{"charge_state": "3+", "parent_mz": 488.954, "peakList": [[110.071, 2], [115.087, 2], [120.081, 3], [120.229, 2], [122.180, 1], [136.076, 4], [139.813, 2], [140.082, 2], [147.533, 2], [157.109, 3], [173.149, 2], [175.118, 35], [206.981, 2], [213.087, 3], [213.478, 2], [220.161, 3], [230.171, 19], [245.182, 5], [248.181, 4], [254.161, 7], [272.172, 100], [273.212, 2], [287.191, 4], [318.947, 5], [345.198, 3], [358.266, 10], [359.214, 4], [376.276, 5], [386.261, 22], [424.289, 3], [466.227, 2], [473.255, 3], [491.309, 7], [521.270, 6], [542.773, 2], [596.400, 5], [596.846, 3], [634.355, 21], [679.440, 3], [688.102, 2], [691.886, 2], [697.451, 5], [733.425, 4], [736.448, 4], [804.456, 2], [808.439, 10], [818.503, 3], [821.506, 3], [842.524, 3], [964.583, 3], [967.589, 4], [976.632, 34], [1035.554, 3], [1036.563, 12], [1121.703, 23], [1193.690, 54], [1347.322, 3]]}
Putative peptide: [+229.1629]-GVPLTQRPDPR
Assignment confidence: 99%
PTMs: a TMT 6/10/11-plex tag on the N-terminus | Calculated mass: 1463.8412 Da | Intensity explained: 58% | Source protein: Plexin-B1 (PLXNB1, A0A8I3NEG0) | Measured neutral mass: 1463.840 Da | Stretches of unproven order: P3-L4, Q6-R7, P8-D9
Annotation: 175.118 -> y1, 272.172 -> y2, 287.191 -> b1, 386.261 -> b2, 596.400 -> b4, 697.451 -> b5, 491.309 -> b7++, 1193.690 -> b9, 157.109 -> y1-H2O, 254.161 -> y2-H2O, 679.440 -> b5-H2O, 964.583 -> b7-NH3, 358.266 -> a2, 213.087 -> internal PD, 230.171 -> whole tag

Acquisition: Material from Canis lupus familiaris was analysed. APEX2 biotin-phenol labelling, SP3 digestion with trypsin, TMT10plex labelling, high-pH fractionation into 6 fractions, nanoLC on Orbitrap Fusion Lumos, data-dependent acquisition. Conditions of this sample: strain: MDCK-II. Digested with trypsin. Which instrument? Orbitrap Fusion Lumos.